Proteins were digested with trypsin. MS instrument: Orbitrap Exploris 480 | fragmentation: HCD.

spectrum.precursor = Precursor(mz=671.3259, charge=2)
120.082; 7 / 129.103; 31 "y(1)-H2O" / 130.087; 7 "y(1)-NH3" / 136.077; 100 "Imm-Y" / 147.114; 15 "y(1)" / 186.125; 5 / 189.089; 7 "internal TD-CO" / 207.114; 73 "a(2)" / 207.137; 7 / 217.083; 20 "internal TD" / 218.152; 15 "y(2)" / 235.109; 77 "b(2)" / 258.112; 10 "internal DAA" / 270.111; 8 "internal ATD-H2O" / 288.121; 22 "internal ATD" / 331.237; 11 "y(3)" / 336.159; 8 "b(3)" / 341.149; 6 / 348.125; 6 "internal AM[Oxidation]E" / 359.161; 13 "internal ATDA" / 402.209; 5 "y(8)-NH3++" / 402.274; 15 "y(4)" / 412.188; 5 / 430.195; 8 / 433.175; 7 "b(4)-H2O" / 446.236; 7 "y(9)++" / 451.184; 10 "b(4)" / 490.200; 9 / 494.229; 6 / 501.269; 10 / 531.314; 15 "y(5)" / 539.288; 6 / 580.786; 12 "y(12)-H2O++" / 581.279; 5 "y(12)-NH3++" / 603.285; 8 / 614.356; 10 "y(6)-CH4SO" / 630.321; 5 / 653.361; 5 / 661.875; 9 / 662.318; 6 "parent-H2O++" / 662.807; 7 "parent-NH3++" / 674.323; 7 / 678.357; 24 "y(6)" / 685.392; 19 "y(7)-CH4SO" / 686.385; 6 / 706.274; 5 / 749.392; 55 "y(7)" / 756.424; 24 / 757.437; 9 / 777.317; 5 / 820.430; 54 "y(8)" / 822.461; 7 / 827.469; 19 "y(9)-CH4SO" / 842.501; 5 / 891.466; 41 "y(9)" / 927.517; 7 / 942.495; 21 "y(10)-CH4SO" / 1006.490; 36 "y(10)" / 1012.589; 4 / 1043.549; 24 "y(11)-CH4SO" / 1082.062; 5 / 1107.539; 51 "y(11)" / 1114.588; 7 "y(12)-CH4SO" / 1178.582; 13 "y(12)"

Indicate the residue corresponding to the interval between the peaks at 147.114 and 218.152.
Peak-to-peak difference 71.038; matches alanine (A), residue mass 71.037.

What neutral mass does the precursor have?
Take the m/z, subtract 1.00728, multiply what remains by 2, and you get 1340.637 Da.

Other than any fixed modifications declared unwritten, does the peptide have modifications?
Yes. Reportable: oxidation on M8.

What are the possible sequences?
YATDAAAM[Oxidation]EALAK [99%]